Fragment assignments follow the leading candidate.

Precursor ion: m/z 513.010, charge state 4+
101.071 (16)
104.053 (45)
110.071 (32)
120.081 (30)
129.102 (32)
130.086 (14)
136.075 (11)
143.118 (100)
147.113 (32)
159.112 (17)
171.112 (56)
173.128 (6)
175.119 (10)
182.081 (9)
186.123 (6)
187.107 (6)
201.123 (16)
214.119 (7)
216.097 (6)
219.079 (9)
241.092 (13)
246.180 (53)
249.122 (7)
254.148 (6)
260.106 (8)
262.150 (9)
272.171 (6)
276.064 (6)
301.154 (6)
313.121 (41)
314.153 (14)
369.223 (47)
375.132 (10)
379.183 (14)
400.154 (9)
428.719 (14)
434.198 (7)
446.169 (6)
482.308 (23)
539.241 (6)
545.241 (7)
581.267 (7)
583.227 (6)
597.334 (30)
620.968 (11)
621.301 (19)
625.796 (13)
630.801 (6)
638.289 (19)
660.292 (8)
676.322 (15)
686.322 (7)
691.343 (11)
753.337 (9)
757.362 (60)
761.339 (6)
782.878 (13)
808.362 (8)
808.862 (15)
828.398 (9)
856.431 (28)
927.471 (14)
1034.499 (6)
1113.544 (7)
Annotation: y1 (147.113) | y2 (246.180) | y6 (691.343) | y7 (828.398) | y8 (927.471) | y11 2+ (625.796) | y12 2+ (676.322) | y14 2+ (782.878) | b2 (171.112) | y1-H2O (129.102) | y1-NH3 (130.086) | a2 (143.118) | internal QMD (375.132) | internal AQMD (446.169) | imm Q (101.071) | imm M (104.053) | imm H (110.071)
ID: AVQSVNVTHDAVHAQMDVK - 99%
Modified residues: none
Molecular formula: C86H141N27O29S
Calculated monoisotopic mass: 2048.0109 Da
Bond coverage: 9 of 18
Source protein: Small G protein signaling modulator 3 (SGSM3, Q96HU1)
Taxon: Homo sapiens
Neutral mass: 2048.011 Da
Residues the ladder does not order: A1-V2, Q3-V5, N6-V7, H9-A11, A14-D17

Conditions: The sample derives from Homo sapiens. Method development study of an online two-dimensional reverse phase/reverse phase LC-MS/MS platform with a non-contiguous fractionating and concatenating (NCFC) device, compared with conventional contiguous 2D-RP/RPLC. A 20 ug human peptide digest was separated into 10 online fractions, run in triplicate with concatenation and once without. Sample details: fraction: 02. Proteins were digested with trypsin. MS2 fragmentation method: HCD.